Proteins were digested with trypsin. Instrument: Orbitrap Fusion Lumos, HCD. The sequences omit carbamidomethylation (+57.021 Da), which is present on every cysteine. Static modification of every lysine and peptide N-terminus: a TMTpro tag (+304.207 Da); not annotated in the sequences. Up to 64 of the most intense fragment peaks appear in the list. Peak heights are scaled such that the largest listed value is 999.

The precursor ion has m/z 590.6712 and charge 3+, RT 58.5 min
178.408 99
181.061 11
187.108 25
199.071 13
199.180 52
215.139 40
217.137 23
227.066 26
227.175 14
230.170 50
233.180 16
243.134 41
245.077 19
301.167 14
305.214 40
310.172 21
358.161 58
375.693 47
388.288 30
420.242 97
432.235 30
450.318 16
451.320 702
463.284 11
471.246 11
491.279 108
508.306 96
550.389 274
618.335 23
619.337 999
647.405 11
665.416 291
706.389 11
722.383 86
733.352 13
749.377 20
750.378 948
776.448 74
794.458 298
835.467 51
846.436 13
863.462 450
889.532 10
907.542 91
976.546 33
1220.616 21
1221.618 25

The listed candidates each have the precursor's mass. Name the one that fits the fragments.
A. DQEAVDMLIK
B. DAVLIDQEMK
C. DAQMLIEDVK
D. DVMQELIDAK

Answer: C, DAQMLIEDVK. In terms of matched b and y ions, the counts are 2 for A, 3 for B, 12 for C and 2 for D.

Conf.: near certain, 99%
Fragment matches:
* 451.320 = y1 +K
* 550.389 = y2 +V
* 665.416 = y3 +D
* 794.458 = y4 +E
* 907.542 = y5 +I
* 420.242 = b1 +D
* 491.279 = b2 +A
* 619.337 = b3 +Q
* 750.378 = b4 +M
* 863.462 = b5 +L
* 976.546 = b6 +I
* 1220.616 = b8 +ED
* 647.405 = y3-H2O
* 776.448 = y4-H2O
* 889.532 = y5-H2O
* 733.352 = b4-NH3
* 846.436 = b5-NH3
* 463.284 = a2
* 722.383 = a4
* 835.467 = a5
* 199.180 = int. LI-CO
* 215.139 = int. IE-CO
* 227.066 = int. ED-H2O
* 227.175 = int. LI
* 243.134 = int. IE
* 245.077 = int. ED
* 358.161 = int. IED
* 471.246 = int. LIED
* 305.214 = whole tag
* 1221.618 = b8 isotope